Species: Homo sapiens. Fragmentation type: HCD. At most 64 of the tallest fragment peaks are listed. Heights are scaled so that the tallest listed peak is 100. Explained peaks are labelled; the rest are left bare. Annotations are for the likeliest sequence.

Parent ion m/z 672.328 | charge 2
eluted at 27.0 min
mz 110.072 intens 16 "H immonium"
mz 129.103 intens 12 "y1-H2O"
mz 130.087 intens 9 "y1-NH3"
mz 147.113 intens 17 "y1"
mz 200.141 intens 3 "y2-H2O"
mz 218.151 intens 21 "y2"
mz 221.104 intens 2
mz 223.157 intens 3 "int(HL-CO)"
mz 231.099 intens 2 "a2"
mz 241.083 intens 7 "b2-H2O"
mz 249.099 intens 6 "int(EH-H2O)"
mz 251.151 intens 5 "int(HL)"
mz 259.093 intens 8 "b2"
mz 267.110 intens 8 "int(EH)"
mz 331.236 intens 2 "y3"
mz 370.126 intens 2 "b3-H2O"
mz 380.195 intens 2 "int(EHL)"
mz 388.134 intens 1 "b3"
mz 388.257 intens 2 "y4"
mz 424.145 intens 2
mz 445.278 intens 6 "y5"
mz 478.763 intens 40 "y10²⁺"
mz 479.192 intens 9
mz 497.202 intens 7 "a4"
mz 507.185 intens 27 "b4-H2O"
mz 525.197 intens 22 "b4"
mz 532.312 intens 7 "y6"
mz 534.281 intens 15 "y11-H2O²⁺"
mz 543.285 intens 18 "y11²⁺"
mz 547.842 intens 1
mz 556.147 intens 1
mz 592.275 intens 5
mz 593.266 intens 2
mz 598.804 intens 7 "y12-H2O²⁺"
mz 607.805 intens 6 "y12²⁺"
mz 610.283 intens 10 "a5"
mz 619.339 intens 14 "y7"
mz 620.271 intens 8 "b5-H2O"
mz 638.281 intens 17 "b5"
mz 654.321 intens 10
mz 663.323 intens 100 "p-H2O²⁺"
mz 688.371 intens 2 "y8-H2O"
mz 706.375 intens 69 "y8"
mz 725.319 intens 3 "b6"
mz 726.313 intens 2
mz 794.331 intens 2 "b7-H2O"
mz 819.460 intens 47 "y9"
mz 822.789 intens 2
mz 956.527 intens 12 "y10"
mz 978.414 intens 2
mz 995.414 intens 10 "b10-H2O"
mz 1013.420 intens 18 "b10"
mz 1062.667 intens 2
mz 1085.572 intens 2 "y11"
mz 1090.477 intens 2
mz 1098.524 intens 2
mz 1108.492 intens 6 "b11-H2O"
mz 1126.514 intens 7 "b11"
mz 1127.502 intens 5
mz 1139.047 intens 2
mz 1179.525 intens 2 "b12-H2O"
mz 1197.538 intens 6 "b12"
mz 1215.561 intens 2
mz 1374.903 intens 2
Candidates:
* EEEHLSSSGGLAK (high, 99%)
Chemical formula: C55H90N16O23
Theoretical neutral mass: 1342.6365 Da
Share of listed intensity explained: 92%
Cleavages seen: 12 of 12
From protein: Rho GTPase-activating protein 29 (ARHGAP29, Q52LW3)
Location: 350-362
Protein's organism: Homo sapiens
Observed mass: 1342.641 Da
Residues the ladder does not order: none